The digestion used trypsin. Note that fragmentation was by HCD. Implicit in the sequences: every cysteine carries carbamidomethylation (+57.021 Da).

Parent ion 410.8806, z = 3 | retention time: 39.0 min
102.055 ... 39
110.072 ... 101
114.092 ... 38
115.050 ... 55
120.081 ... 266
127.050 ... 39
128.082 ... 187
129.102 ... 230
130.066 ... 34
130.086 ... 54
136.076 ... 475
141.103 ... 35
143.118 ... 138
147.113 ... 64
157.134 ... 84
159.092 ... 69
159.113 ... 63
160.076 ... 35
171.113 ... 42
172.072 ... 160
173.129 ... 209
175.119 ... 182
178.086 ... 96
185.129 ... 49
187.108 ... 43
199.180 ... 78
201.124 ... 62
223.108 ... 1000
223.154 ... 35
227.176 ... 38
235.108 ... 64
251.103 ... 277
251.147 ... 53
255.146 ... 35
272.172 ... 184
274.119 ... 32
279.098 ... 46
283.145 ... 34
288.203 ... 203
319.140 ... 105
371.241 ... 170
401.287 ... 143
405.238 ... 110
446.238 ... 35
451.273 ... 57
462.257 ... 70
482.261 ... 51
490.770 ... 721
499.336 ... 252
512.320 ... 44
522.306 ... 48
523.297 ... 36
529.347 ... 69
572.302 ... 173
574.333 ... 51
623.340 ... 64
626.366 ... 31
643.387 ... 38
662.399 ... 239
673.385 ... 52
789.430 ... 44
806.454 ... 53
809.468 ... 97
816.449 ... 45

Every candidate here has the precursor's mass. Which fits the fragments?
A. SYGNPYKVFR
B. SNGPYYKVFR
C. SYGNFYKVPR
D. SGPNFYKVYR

C. How many b and y ions does each candidate match? 7 for A, 2 for B, 11 for C and 2 for D.

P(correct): 99%
Annotated peaks: 175.119 y1+ +R, 272.172 y2+ +P, 371.241 y3+ +V, 499.336 y4+ +K, 662.399 y5+ +Y, 809.468 y6+ +F, 405.238 y6++, 462.257 y7++ +N, 490.770 y8++ +G, 572.302 y9++ +Y, 251.103 b2+ +SY, 255.146 y2-NH3+, 482.261 y8-NH3++, 223.108 a2+, 172.072 internal GN, 319.140 internal GNF, 120.081 Imm-F, 136.076 Imm-Y